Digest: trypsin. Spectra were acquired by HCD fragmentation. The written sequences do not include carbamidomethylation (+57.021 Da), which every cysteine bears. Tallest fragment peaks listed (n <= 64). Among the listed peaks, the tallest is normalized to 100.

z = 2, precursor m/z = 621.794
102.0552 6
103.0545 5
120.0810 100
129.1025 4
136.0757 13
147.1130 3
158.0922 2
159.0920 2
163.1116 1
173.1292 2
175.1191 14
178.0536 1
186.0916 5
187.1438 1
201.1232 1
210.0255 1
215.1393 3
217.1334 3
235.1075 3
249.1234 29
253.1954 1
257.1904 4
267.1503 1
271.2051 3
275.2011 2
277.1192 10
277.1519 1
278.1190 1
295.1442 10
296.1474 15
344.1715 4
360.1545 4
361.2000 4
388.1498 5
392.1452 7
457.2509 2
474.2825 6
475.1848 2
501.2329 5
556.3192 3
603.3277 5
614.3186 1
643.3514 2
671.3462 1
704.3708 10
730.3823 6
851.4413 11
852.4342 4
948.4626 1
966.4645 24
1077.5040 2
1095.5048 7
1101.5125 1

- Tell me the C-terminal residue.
  That is arginine (R).

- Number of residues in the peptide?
  The peptide is 9 residues long.

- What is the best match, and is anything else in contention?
  1. FEDFTELWR: firm, 99%

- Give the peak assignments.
  102.0552 immonium E, 120.0810 immonium F, 158.0922 y1-NH3, 159.0920 immonium W, 175.1191 y1, 249.1234 a2, 277.1192 b2, 344.1715 y2-NH3, 361.2000 y2, 392.1452 b3, 457.2509 y3-NH3, 474.2825 y3, 603.3277 y4, 704.3708 y5, 851.4413 y6, 948.4626 y7-H2O, 966.4645 y7, 1077.5040 y8-H2O, 1095.5048 y8

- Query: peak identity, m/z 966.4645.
  The peak at m/z 966.4645 comes from y7, that is, the last 7 residues (DFTELWR), charge 1+.

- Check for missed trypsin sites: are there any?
  None.